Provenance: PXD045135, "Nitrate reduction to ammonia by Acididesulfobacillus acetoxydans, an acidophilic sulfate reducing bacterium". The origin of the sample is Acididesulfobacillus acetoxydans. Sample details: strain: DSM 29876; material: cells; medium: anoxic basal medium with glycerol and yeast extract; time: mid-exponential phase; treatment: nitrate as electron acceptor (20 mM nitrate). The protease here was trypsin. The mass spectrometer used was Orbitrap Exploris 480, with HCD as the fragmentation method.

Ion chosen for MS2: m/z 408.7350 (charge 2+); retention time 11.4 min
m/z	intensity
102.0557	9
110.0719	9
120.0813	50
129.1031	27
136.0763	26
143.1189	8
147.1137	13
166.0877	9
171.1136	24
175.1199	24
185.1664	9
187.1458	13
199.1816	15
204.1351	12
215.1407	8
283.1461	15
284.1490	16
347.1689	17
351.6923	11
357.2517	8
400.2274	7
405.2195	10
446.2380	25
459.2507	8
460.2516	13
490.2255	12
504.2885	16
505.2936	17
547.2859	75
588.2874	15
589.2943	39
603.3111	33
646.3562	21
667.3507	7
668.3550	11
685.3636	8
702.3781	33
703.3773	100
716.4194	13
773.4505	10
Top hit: IGVTVGDR (confidence 99%)
Chemical formula: C34H61N11O12
Share of listed intensity explained: 38%
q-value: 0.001
Taxon: Acididesulfobacillus acetoxydans
Observed mass: 815.455 Da
Residues the ladder does not order: G6-D7
Interpreted peaks: 175.1199 = y1 | 347.1689 = y3 | 446.2380 = y4 | 547.2859 = y5 | 646.3562 = y6 | 703.3773 = y7 | 171.1136 = b2 | 685.3636 = y7-H2O | 143.1189 = a2